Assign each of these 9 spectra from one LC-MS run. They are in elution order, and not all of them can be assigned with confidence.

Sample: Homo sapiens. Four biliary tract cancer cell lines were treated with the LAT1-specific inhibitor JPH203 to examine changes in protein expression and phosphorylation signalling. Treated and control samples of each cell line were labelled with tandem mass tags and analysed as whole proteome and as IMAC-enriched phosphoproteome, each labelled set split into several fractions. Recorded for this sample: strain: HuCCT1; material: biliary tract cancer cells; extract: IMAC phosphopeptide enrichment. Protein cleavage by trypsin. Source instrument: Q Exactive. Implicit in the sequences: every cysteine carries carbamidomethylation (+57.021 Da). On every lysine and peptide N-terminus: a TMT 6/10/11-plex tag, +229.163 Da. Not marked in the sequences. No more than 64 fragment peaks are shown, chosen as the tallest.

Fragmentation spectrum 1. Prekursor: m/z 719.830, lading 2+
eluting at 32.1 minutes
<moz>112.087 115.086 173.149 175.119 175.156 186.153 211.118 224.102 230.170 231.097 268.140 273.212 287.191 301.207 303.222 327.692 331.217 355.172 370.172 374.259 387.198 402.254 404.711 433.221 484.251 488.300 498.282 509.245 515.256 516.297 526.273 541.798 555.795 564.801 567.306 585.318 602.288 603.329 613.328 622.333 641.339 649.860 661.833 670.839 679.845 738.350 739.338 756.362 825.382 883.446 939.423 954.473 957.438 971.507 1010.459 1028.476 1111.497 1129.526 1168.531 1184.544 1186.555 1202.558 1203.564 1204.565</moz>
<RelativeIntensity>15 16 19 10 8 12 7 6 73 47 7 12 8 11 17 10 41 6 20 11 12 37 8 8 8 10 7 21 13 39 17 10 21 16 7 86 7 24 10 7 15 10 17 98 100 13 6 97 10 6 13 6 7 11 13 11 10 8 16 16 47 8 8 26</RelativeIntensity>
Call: TANS(+79.97)PGSGARPD - almost certain
Molecular formula: C52[13C]4H93N17[15N]O24P; Share of listed intensity explained: 57%; Protein: Probable ATP-dependent RNA helicase DDX10 (DDX10, Q13206); Residues: 4-15; Organism: Homo sapiens
Fragment ions: 112.09 = R-NH3 immonium, 230.17 = cleaved tag, 231.10 = y2, 303.22 = a1, 331.22 = b1, 370.17 = y3-NH3, 374.26 = a2, 387.20 = y3, 402.25 = b2, 488.30 = a3, 498.28 = b3-H2O, 515.26 = y5, 516.30 = b3, 526.27 = int. PGSGAR, 555.80 = b10-H3PO4(2+), 585.32 = b4-H3PO4, 602.29 = y6, 670.84 = parent-H3PO4(2+), 738.35 = y8-H2O, 739.34 = y8-NH3, 756.36 = y8, 825.38 = y9-H3PO4, 883.45 = b8-H3PO4, 939.42 = y10-H3PO4, 954.47 = b9-H3PO4, 1010.46 = y11-H3PO4

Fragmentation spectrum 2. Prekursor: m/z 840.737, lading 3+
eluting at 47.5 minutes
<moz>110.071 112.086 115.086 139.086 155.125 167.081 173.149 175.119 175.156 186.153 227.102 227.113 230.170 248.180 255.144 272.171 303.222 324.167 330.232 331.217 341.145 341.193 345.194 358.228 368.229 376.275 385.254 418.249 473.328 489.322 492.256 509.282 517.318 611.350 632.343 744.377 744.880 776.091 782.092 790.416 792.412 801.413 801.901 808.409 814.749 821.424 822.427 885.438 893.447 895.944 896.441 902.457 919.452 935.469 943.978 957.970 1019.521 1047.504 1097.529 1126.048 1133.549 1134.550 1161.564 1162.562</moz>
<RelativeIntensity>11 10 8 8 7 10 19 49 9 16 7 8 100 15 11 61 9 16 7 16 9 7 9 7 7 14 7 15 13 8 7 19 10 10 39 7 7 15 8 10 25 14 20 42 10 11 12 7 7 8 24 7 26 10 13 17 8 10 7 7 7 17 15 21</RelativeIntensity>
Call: TSVDTGQVSRPENPSQPAS(+79.97)PR with an M+1 precursor - more likely than not; or TSVDTGQVSRPENPS(+79.97)QPASPR with an M+1 precursor - less likely
Positional isomers that this scan does not fully resolve.
Protein: PDZ domain-containing protein 2 (PDZD2, O15018); Residues: 1252-1272; Organism: Homo sapiens
Fragment ions (top candidate): 112.09 = R-NH3 immonium, 175.12 = y1, 230.17 = cleaved tag, 255.14 = y2-NH3, 272.17 = y2, 303.22 = a1, 331.22 = b1, 341.15 = int. PEN, 341.19 = y3-H3PO4, 418.25 = b2, 489.32 = a3, 509.28 = y5-H3PO4, 517.32 = b3, 632.34 = b4, 790.42 = b6, 821.42 = y8-H3PO4, 822.43 = y8-H3PO4 13C, 935.47 = y9-H3PO4, 1161.56 = y11-H3PO4, 1162.56 = y11-H3PO4 13C

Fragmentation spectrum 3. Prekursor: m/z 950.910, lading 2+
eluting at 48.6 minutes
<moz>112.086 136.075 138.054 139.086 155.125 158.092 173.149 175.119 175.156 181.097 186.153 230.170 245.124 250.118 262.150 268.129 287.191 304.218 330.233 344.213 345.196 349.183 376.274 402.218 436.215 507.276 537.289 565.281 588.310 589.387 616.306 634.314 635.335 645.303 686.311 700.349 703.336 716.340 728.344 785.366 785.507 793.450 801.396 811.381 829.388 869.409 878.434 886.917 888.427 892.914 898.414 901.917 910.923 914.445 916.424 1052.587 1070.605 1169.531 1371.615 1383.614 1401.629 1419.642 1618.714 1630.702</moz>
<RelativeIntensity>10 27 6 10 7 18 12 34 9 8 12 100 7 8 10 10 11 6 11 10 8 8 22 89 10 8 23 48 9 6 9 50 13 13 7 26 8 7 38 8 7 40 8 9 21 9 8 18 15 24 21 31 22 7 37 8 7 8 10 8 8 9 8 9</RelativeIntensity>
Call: GDYYTSPSS(+79.97)PTSSSR - highly likely
Molecular formula: C74[13C]4H119N19[15N]O33P; Share of listed intensity explained: 63%; Protein: Nuclear factor 1 C-type (NFIC, P08651); Residues: 297-311; Organism: Homo sapiens
Fragment ions: 112.09 = R-NH3 immonium, 136.08 = Y immonium, 158.09 = y1-NH3, 175.12 = y1, 230.17 = cleaved tag, 245.12 = y2-NH3, 262.15 = y2, 287.19 = b1, 349.18 = y3, 402.22 = b2, 436.22 = y4, 537.29 = a3, 565.28 = b3, 616.31 = y6-H2O, 634.31 = y6, 700.35 = a4, 703.34 = y7-H3PO4, 728.34 = b4, 801.40 = a5, 811.38 = b5-H2O, 829.39 = b5, 888.43 = a6, 898.41 = b6-H2O, 901.92 = parent-H3PO4(2+), 916.42 = b6, 1169.53 = b9-H3PO4, 1401.63 = y13-H3PO4

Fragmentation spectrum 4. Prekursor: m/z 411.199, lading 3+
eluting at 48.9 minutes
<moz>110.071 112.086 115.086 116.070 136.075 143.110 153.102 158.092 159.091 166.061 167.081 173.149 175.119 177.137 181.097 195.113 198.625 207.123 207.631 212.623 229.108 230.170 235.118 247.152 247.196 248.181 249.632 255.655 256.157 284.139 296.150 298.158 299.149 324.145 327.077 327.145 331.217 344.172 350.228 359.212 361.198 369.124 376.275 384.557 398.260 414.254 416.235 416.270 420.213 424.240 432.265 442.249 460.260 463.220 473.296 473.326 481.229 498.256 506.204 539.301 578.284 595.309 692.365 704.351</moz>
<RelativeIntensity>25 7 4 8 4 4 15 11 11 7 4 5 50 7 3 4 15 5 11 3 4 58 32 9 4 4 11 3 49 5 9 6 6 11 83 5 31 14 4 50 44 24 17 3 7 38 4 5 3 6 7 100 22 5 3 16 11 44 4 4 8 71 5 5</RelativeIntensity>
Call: ET(+79.97)PPHWR - almost certain
Molecular formula: C50[13C]4H80N14[15N]O16P; Share of listed intensity explained: 59%; Protein: Peptidyl-prolyl cis-trans isomerase G (PPIG, Q13427); Residues: 357-363; Organism: Homo sapiens
Fragment ions: 110.07 = H immonium, 112.09 = R-NH3 immonium, 158.09 = y1-NH3, 159.09 = W immonium, 175.12 = y1, 195.11 = int. PP, 207.12 = int. PH-CO, 230.17 = cleaved tag, 235.12 = int. PH, 249.63 = y3(2+), 296.15 = int. HW-CO, 298.16 = y4(2+), 324.15 = int. HW, 331.22 = a1, 344.17 = y2-NH3, 359.21 = b1, 361.20 = y2, 442.25 = b2-H3PO4, 481.23 = y3-NH3, 498.26 = y3, 539.30 = b3-H3PO4, 578.28 = y4-NH3, 595.31 = y4, 692.37 = y5

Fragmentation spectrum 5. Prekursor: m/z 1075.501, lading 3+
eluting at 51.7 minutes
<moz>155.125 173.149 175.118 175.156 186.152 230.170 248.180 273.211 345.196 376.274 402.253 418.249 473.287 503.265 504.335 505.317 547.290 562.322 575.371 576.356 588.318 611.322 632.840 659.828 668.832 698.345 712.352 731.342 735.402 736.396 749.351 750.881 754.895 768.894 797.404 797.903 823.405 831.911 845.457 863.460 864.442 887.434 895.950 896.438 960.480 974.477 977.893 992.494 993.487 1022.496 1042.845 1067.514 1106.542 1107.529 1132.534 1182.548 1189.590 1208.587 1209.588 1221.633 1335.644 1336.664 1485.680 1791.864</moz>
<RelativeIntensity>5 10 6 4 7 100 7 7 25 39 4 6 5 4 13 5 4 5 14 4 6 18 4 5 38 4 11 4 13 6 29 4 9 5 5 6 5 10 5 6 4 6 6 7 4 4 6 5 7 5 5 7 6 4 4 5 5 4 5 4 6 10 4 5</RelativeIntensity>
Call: DTTSDKDDSLGS(+79.97)Q(+0.98)QTNEQCAQK - about even; or DTTSDKDDSLGS(+79.97)QQTNEQCAQK with an M+1 precursor - less likely
The 1 Da shift has two readings: isotope or deamidation.
Protein: Nuclear autoantigen Sp-100 (SP100, P23497); Residues: 220-241; Organism: Homo sapiens
Fragment ions (top candidate): 230.17 = cleaved tag, 345.20 = b1, 376.27 = y1, 418.25 = a2, 504.34 = y2, 547.29 = b3, 575.37 = y3, 588.32 = int. DKD, 611.32 = b7(2+), 659.83 = b8-H2O(2+), 668.83 = b8(2+), 712.35 = b9(2+), 731.34 = b5-H2O, 735.40 = y4, 749.35 = b5, 768.89 = b10(2+), 797.40 = b11(2+), 797.90 = b11(2+) 13C, 831.91 = b12-H3PO4(2+), 863.46 = y5, 896.44 = b13-H3PO4(2+), 992.49 = y6, 1042.85 = parent-H3PO4(3+), 1106.54 = y7, 1132.53 = b17-H3PO4(2+), 1189.59 = y8-H2O, 1221.63 = b7, 1335.64 = y9, 1336.66 = b8, 1791.86 = b13-H3PO4

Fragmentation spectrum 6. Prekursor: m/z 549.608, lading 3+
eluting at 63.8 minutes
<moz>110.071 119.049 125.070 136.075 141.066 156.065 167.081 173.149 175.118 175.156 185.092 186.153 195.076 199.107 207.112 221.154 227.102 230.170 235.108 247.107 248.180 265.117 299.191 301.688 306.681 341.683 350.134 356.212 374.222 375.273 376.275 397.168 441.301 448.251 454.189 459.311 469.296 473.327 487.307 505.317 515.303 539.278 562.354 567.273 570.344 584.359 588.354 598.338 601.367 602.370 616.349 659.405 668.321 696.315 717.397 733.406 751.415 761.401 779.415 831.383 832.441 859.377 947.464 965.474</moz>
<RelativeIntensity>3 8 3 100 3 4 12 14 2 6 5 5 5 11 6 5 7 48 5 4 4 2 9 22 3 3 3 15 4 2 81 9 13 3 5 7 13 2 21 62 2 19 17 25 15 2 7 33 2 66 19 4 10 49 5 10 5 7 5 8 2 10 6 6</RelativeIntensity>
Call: S(+79.97)GLEYADPEK - almost certain
Molecular formula: C64[13C]8H114N13[15N]2O26P; Share of listed intensity explained: 74%; Protein: Caveolin-2 (CAV2, P51636); Residues: 23-32; Organism: Homo sapiens
Fragment ions: 136.08 = Y immonium, 199.11 = int. PE-CO, 207.11 = int. YA-CO, 227.10 = int. PE, 230.17 = cleaved tag, 235.11 = int. YA, 301.69 = y3(2+), 350.13 = int. YAD, 356.21 = b2-H3PO4, 376.28 = y1, 397.17 = b1, 454.19 = b2, 469.30 = b3-H3PO4, 487.31 = y2-H2O, 505.32 = y2, 539.28 = a3, 567.27 = b3, 584.36 = y3-H2O, 598.34 = b4-H3PO4, 602.37 = y3, 668.32 = a4, 696.32 = b4, 717.40 = y4, 761.40 = b5-H3PO4, 831.38 = a5, 832.44 = b6-H3PO4, 859.38 = b5, 947.46 = b7-H3PO4

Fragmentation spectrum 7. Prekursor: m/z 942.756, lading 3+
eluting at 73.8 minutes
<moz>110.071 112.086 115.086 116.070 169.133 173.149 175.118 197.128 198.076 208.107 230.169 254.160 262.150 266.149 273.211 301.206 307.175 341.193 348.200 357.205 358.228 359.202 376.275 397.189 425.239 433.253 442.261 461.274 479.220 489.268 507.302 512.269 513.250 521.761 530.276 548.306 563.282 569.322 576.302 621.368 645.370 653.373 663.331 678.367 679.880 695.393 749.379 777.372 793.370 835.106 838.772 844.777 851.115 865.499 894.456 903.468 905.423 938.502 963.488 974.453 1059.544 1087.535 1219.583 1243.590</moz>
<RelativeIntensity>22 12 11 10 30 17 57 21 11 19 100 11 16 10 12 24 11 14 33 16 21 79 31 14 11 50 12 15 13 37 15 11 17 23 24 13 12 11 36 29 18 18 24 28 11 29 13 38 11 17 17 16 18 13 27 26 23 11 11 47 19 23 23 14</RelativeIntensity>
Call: AGMSSNQS(+79.97)ISS(+79.97)PVLDAVPRT(+79.97)PSR - about even; or AGMSSNQSIS(+79.97)S(+79.97)PVLDAVPRT(+79.97)PSR - less likely; or AGMSSNQS(+79.97)IS(+79.97)SPVLDAVPRT(+79.97)PSR - less likely
Positional isomers that this scan does not fully resolve.
Protein: Serine/arginine repetitive matrix protein 2 (SRRM2, Q9UQ35); Residues: 1394-1416; Organism: Homo sapiens
Fragment ions (top candidate): 112.09 = R-NH3 immonium, 169.13 = int. PV-CO, 175.12 = y1, 197.13 = int. PV, 230.17 = cleaved tag, 254.16 = int. PR, 262.15 = y2, 273.21 = a1, 301.21 = b1, 341.19 = y3-H2O, 348.20 = y6-H3PO4(2+), 358.23 = b2, 359.20 = y3, 397.19 = y6(2+), 425.24 = int. PVLD, 433.25 = y8-H3PO4(2+), 461.27 = a3, 489.27 = b3, 548.31 = a4, 576.30 = b4, 645.37 = y12-H3PO4(2+), 663.33 = b5, 695.39 = y6-H3PO4, 749.38 = a6, 777.37 = b6, 793.37 = y6, 865.50 = y8-H3PO4, 974.45 = b8-H3PO4, 1087.54 = b9-H3PO4

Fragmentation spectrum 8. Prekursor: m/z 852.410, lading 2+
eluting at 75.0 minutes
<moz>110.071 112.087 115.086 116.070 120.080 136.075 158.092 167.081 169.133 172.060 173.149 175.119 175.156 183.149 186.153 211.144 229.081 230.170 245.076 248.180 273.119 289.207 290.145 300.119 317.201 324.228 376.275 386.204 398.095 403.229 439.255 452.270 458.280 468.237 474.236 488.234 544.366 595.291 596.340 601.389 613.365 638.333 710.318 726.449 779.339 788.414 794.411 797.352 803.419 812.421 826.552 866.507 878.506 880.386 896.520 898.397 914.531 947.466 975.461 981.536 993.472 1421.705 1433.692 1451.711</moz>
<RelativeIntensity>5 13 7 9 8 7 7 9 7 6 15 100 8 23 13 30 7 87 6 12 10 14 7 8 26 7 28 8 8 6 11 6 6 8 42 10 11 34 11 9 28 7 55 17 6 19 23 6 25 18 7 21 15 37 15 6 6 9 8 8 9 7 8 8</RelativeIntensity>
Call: SYDDST(+79.97)LPLIDR - highly likely; or SYDDS(+79.97)TLPLIDR - less likely
Positional isomers that this scan does not fully resolve.
Molecular formula: C68[13C]4H116N16[15N]O28P; Share of listed intensity explained: 59%; Protein: Catenin delta-1 (CTNND1, O60716); Residues: 864-875; Organism: Homo sapiens
Fragment ions (top candidate): 112.09 = R-NH3 immonium, 136.08 = Y immonium, 158.09 = y1-NH3, 175.12 = y1, 183.15 = int. LP-CO, 211.14 = int. LP, 230.17 = cleaved tag, 273.12 = y2-NH3, 289.21 = a1, 290.15 = y2, 317.20 = b1, 324.23 = int. LPL, 386.20 = y3-NH3, 403.23 = y3, 439.26 = int. PLID, 452.27 = a2, 595.29 = b3, 596.34 = y5-NH3, 613.37 = y5, 710.32 = b4, 726.45 = y6, 779.34 = b5-H2O, 797.35 = b5, 803.42 = parent-H3PO4(2+), 880.39 = b6-H3PO4, 896.52 = y8-H3PO4, 993.47 = b7-H3PO4

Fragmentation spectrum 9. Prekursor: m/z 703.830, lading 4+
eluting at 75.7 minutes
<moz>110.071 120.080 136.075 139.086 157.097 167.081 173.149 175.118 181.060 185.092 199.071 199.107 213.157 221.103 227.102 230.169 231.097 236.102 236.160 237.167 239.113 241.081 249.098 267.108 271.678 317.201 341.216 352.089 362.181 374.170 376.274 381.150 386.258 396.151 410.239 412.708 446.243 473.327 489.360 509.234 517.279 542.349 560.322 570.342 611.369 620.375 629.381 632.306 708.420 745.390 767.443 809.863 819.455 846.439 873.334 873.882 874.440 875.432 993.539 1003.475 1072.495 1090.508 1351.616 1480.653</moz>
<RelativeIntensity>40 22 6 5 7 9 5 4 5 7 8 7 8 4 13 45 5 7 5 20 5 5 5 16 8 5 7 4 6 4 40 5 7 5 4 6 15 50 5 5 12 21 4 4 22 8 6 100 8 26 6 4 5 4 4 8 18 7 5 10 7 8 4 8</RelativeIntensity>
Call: SEADLEESFNEHELEPSS(+79.97)PK - almost certain
Molecular formula: C112[13C]8H185N26[15N]2O47P; Share of listed intensity explained: 77%; Protein: PHD finger protein 6 (PHF6, Q8IWS0); Residues: 138-157; Organism: Homo sapiens
Fragment ions: 110.07 = H immonium, 120.08 = F immonium, 157.10 = int. PS-CO, 167.08 = int. PS-H2O, 185.09 = int. PS, 199.11 = int. EP-CO, 227.10 = int. EP, 230.17 = cleaved tag, 237.17 = y2(2+), 239.11 = int. EH-CO, 249.10 = int. EH-H2O, 267.11 = int. EH, 271.68 = y3-H3PO4(2+), 317.20 = b1, 352.09 = int. PSS(+79.97), 376.27 = y1, 381.15 = int. NEH, 396.15 = int. EHE, 412.71 = y5(2+), 446.24 = b2, 473.33 = y2, 509.23 = int. EHEL, 517.28 = b3, 542.35 = y3-H3PO4, 629.38 = y4-H3PO4, 632.31 = b4, 745.39 = b5, 846.44 = a6, 873.88 = b13(2+), 874.44 = b6, 1003.48 = b7, 1072.50 = b8-H2O, 1090.51 = b8, 1351.62 = b10, 1480.65 = b11